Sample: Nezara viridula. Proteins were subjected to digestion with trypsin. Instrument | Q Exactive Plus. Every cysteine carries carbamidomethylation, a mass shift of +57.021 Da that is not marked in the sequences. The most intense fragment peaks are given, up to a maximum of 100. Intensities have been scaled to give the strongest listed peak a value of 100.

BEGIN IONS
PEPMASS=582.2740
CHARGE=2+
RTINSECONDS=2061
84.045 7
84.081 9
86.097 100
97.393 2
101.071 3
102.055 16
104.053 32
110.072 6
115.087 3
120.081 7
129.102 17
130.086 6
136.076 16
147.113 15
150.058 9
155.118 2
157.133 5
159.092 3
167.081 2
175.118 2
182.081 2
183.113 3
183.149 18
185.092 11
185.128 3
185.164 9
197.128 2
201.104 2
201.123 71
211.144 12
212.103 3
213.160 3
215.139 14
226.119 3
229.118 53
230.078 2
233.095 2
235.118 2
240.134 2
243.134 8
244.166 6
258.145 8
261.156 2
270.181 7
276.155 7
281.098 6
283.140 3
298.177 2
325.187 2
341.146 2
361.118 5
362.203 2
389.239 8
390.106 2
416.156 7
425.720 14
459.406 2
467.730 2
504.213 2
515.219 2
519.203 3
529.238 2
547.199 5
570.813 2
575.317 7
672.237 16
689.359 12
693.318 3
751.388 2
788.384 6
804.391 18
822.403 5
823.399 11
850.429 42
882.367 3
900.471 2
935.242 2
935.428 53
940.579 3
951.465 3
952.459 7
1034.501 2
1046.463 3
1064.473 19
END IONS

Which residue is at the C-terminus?
Lysine, written K.

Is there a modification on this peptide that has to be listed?
No modifications to list.

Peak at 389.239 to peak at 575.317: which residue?
Gap: 186.078 | Match: tryptophan (W) | Residue mass: 186.079

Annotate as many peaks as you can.
147.113 -> y1; 276.155 -> y2; 389.239 -> y3; 575.317 -> y4; 689.359 -> y5; 804.391 -> y6; 935.428 -> y7; 1064.473 -> y8; 229.118 -> b2; 129.102 -> y1-H2O; 130.086 -> y1-NH3; 258.145 -> y2-H2O; 1046.463 -> y8-H2O; 201.123 -> a2; 215.139 -> int LE-CO; 230.078 -> int DN; 243.134 -> int LE; 361.118 -> int MDN; 416.156 -> int DNW; 529.238 -> int DNWL; 547.199 -> int MDNW; 84.045 -> imm(E-H2O); 84.081 -> imm(K-NH3); 86.097 -> imm(L/I); 102.055 -> imm(E); 104.053 -> imm(M); 159.092 -> imm(W)

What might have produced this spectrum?
VEMDNWLEK, 0.99

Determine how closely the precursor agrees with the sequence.
With a calculated m/z of 582.2737, the error comes to +0.5 ppm.

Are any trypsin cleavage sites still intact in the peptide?
No.